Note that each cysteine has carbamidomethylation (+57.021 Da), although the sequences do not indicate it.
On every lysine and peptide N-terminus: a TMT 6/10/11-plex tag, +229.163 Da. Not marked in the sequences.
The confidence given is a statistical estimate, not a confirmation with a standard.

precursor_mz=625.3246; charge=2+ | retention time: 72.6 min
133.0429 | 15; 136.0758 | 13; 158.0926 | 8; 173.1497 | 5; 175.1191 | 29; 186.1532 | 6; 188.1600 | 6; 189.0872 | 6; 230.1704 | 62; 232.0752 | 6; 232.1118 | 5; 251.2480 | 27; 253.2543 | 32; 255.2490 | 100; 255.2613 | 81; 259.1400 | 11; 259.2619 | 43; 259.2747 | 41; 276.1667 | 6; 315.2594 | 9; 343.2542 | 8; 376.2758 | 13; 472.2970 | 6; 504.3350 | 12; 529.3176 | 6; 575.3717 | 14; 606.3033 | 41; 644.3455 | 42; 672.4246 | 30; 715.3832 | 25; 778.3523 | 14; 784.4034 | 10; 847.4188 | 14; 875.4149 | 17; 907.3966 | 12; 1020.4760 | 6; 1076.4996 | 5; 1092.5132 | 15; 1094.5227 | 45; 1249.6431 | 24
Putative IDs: {"LEGN(deam)ACVTR": 0.99}
Modified residues: deamidation on N4
Formula: C48[13C]4H89N14[15N]O18S
Mass error: +0.9 ppm
Matched intensity: 40%
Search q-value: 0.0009
Protein: Uncharacterized protein (MGAL_10B069471, A0A8B6C1E0)
Protein's organism: Mytilus galloprovincialis
Interpreted peaks:
133.0429 | 15 <immonium C(cam)>; 136.0758 | 13 <unassigned>; 158.0926 | 8 <y1-NH3>; 173.1497 | 5 <unassigned>; 175.1191 | 29 <y1>; 186.1532 | 6 <unassigned>; 188.1600 | 6 <unassigned>; 189.0872 | 6 <unassigned>; 230.1704 | 62 <whole tag>; 232.0752 | 6 <unassigned>; 232.1118 | 5 <unassigned>; 251.2480 | 27 <unassigned>; 253.2543 | 32 <unassigned>; 255.2490 | 100 <unassigned>; 255.2613 | 81 <unassigned>; 259.1400 | 11 <y2-NH3>; 259.2619 | 43 <unassigned>; 259.2747 | 41 <unassigned>; 276.1667 | 6 <y2>; 315.2594 | 9 <a1>; 343.2542 | 8 <b1>; 376.2758 | 13 <unassigned>; 472.2970 | 6 <b2>; 504.3350 | 12 <unassigned>; 529.3176 | 6 <b3>; 575.3717 | 14 <unassigned>; 606.3033 | 41 <y5>; 644.3455 | 42 <b4>; 672.4246 | 30 <unassigned>; 715.3832 | 25 <b5>; 778.3523 | 14 <y7>; 784.4034 | 10 <unassigned>; 847.4188 | 14 <a6>; 875.4149 | 17 <b6>; 907.3966 | 12 <y8>; 1020.4760 | 6 <unassigned>; 1076.4996 | 5 <unassigned>; 1092.5132 | 15 <unassigned>; 1094.5227 | 45 <unassigned>; 1249.6431 | 24 <precursor>

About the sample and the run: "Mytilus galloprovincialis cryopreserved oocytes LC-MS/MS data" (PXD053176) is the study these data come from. Source organism: Mytilus galloprovincialis. Recorded for this sample: material: oocytes; multiplexed conditions: seawater control, DMSO 1.5 M, ethylene glycol 1.5 M, each cryoprotectant with flash freezing or monitored slow freezing; fraction: 2. The digest was prepared with trypsin. For these measurements the instrument was LTQ Orbitrap Elite.